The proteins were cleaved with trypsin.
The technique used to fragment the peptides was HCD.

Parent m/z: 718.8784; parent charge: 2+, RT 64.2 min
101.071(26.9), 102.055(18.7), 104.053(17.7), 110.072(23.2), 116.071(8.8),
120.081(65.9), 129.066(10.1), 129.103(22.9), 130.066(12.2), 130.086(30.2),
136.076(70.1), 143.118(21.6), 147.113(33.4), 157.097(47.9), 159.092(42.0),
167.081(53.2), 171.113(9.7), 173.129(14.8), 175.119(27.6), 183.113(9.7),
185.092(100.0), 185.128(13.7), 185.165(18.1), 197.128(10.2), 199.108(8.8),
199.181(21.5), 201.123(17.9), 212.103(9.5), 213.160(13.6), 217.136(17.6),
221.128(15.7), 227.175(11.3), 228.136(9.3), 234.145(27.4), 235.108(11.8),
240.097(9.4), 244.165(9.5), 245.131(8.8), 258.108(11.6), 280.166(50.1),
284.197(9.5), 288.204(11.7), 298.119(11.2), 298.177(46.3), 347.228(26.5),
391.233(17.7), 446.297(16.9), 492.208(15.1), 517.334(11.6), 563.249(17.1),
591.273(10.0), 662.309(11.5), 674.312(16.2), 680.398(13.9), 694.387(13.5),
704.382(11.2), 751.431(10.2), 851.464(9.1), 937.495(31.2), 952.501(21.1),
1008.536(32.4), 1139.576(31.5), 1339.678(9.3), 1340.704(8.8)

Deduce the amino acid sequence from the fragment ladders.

Neutral precursor mass: 1435.742 Da, from m/z 718.8784 at charge 2+.

y ions in order from the C-terminus, measured from water plus a proton (19.018):
y1 147.113: +128.095 = K
y2 234.145: +87.032 = S
y3 347.228: +113.083 = L/I
y4 446.297: +99.069 = V
y5 517.334: +71.037 = A
y6 680.398: +163.064 = Y
y7 751.431: +71.033 = A
y ion 937.495: +186.064 = tentatively W, or A + D, or E + G, order unknown
y ion 1008.536: +71.041 = A
y ion 1139.576: +131.040 = M
Last y -> MH+ (whole peptide): 297.17 = residues not identified by this step

The b series is read from the N-terminus and starts from a proton (1.007):
b2 185.092: +184.085 = tentatively P + S, order unknown
b3 298.177: +113.085 = L/I

Partial sequence: [gap 184.085]LMA[gap 186.064]AYAVLSK. Leu and Ile weigh the same, so both are written L.

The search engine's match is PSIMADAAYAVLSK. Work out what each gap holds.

184.085: PS, 184.085 by calculation
186.064: DA, 186.064 by calculation
Whole peptide: calculated 1435.738 Da, measured 1435.742.

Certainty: 99%
Peak assignments:
mz,ion
185.092,b2
136.076,imm(Y)
167.081,b2-H2O
280.166,b3-H2O
157.097,a2
298.177,b3
147.113,y1
1008.536,y10
1139.576,y11
937.495,y9
130.086,y1-NH3
234.145,y2
347.228,y3
129.103,y1-H2O
143.118,AV-CO internal
185.165,VL-CO internal
201.123,SI internal
104.053,imm(M)
217.136,IM-CO internal
446.297,y4
173.129,SI-CO internal
680.398,y6
213.160,VL internal
235.108,AY internal
258.108,ADA internal
517.334,y5
751.431,y7
183.113,SI-H2O internal
171.113,AV internal
284.197,AVL internal
245.131,IM internal